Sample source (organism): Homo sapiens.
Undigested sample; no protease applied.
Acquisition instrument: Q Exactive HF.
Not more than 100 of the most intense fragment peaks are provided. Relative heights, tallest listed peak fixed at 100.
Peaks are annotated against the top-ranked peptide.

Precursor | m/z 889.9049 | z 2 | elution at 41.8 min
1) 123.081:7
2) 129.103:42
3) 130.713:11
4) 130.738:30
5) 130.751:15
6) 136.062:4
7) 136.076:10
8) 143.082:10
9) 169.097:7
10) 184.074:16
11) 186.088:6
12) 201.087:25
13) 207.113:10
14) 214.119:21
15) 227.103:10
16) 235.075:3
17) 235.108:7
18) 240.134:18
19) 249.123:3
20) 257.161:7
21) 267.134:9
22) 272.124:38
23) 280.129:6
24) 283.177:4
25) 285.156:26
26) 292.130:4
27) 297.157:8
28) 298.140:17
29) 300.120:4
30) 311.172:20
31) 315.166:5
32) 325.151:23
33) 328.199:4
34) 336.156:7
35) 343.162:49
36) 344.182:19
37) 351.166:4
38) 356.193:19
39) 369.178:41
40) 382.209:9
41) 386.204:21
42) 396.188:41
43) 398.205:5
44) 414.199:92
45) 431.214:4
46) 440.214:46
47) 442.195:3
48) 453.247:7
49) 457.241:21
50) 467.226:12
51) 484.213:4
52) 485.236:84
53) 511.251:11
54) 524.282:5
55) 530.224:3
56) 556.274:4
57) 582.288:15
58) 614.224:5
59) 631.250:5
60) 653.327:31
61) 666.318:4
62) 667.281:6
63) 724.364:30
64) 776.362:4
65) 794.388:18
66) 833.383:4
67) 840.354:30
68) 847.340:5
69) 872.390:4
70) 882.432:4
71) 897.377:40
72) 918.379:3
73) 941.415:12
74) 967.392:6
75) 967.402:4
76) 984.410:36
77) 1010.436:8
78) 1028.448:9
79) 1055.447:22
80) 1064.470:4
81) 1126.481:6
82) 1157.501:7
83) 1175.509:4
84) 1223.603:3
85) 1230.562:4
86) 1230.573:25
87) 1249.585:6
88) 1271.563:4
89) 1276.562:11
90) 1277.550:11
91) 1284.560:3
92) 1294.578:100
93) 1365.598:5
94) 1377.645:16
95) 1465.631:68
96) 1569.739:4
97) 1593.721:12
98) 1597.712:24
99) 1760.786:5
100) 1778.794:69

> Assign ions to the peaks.
- 267.134: y2 +FT
- 840.354: y7
- 897.377: y8 +G
- 984.410: y9 +S
- 1055.447: y10 +A
- 1126.481: y11 +A
- 1294.578: y13 +PA
- 201.087: b2 +AE
- 272.124: b3 +A
- 343.162: b4 +A
- 414.199: b5 +A
- 485.236: b6 +A
- 582.288: b7 +P
- 653.327: b8 +A
- 724.364: b9 +A
- 882.432: b11 +AS
- 249.123: y2-18
- 336.156: y3-18
- 776.362: y7-64
- 833.383: y8-64
- 967.392: y9-17
- 1230.573: y13-64
- 1276.562: y13-18
- 1277.550: y13-17
- 325.151: b4-18
- 396.188: b5-18
- 467.226: b6-18
- 315.166: a4
- 386.204: a5
- 457.241: a6
- 1778.794: precursor
- 143.082: int(AA)
- 169.097: int(AP)
- 207.113: int(SF-28)
- 214.119: int(AAA)
- 235.075: int(M[+15.9949]S)
- 235.108: int(SF)
- 240.134: int(AAP)
- 285.156: int(AAAA)
- 311.172: int(AAAP)
- 398.205: int(PAAAS)

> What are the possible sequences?
AEAAAAPAAASGPNQM[+15.9949]SFT (prob. 0.99)

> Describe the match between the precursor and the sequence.
The deviation from the calculated m/z of 889.9043 is +0.6 ppm.

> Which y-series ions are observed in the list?
y2, y7, y8, y9, y10, y11 and y13.

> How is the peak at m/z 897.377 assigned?
The peak at m/z 897.377 comes from y8, that is, the last 8 residues (GPNQMSFT), charge 1+.